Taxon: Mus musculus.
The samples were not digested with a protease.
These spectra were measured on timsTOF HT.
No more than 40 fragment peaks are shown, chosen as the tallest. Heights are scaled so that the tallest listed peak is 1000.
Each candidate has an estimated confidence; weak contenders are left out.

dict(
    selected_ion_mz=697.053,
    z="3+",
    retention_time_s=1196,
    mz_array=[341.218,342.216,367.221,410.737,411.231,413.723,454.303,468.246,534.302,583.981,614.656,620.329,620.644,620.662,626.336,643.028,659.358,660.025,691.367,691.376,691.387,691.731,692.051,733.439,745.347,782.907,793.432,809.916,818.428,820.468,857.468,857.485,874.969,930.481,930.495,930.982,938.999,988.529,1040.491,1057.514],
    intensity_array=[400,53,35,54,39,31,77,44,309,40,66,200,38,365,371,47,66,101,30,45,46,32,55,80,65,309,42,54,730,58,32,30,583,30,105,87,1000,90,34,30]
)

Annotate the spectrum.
{"534.302": "y4", "733.439": "y6 +AK", "367.221": "y6++", "820.468": "y7 +S", "410.737": "y7++", "468.246": "y8++ +D", "782.907": "y14++", "818.428": "y15++ +A", "874.969": "y16++ +L", "938.999": "y17++ +Q", "988.529": "y18++ +V", "659.358": "y18+++", "341.218": "b3 +LVQ", "454.303": "b4 +L", "809.916": "y15-NH3++", "930.481": "y17-NH3++", "626.336": "b12-H2O++", "691.376": "prec-NH3+++"}

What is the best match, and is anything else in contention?
1. LVQLAGTRESVDSAKPRVY - near certain